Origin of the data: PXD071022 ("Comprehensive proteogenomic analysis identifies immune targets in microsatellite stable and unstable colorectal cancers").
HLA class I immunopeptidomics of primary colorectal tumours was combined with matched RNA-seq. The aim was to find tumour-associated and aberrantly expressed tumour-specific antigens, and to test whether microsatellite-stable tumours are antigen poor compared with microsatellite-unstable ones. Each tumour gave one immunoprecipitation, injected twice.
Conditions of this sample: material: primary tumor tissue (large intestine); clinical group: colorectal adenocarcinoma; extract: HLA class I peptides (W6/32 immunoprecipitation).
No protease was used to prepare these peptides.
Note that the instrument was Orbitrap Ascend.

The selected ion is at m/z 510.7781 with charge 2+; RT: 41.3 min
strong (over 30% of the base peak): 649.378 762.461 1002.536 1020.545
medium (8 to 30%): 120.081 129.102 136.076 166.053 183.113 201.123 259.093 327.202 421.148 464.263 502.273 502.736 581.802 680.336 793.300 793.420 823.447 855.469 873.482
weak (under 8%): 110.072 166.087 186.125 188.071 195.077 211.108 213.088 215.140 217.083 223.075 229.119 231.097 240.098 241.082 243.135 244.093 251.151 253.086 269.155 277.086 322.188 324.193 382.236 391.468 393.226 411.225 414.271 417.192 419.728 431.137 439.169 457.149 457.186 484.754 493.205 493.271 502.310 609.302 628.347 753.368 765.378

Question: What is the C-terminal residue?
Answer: Phenylalanine, written F.

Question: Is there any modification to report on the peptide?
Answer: No, none.

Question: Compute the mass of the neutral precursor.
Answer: 1019.542 Da [(m/z − 1.00728) × 2].

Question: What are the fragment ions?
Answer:
  166.09 y1 +F
  322.19 y2 +R
  393.23 y3 +A
  464.26 y4 +A
  649.38 y6 +GK
  762.46 y7 +L
  259.09 b2 +EE
  855.47 b8
  241.08 b2-H2O
  419.73 b8-NH3^2
  231.10 a2
  1020.55 parent
  120.08 F immonium

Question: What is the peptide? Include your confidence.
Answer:
1. EELGKAARF (confidence 0.99)

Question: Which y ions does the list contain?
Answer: y1, y2, y3, y4, y6 and y7.

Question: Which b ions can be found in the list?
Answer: b2 and b8.

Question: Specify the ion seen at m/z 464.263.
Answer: The ion y4 accounts for m/z 464.263: the last 4 residues (AARF), charge 1+.

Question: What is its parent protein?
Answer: SPATS2-like protein (SPATS2L, Q9NUQ6), residues 329 to 337.